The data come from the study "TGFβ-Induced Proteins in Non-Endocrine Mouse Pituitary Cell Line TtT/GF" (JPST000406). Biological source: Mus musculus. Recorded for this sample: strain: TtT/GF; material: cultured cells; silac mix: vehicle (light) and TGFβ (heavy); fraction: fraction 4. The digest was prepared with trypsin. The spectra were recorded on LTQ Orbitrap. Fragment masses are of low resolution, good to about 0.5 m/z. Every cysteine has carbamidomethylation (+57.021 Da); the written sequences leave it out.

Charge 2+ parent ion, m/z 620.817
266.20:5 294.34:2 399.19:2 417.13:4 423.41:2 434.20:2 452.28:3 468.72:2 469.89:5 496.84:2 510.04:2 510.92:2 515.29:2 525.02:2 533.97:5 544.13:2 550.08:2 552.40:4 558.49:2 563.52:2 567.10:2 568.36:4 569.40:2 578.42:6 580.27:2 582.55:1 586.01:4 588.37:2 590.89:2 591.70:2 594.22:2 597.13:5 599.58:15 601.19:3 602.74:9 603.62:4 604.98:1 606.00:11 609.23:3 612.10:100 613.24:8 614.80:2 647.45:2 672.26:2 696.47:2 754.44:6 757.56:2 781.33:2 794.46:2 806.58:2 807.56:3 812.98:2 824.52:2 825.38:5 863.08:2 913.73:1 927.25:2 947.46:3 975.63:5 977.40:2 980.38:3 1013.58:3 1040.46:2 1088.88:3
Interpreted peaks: 294.34 y2+; 423.41 y3+; 552.40 y4+; 754.44 y6+; 825.38 y7+; 1013.58 y9+; 947.46 b9+; 807.56 y7-H2O+; 612.10 p-H2O++
Best match: QVSTAMAEEIR[Label:13C(6)]
Assignment confidence: 99%
Calculated monoisotopic mass: 1239.6225 Da | Precursor neutral mass: 1239.619 Da | Residues the ladder does not order: Q1-V2, S3-T4, M6-A7, I10-R11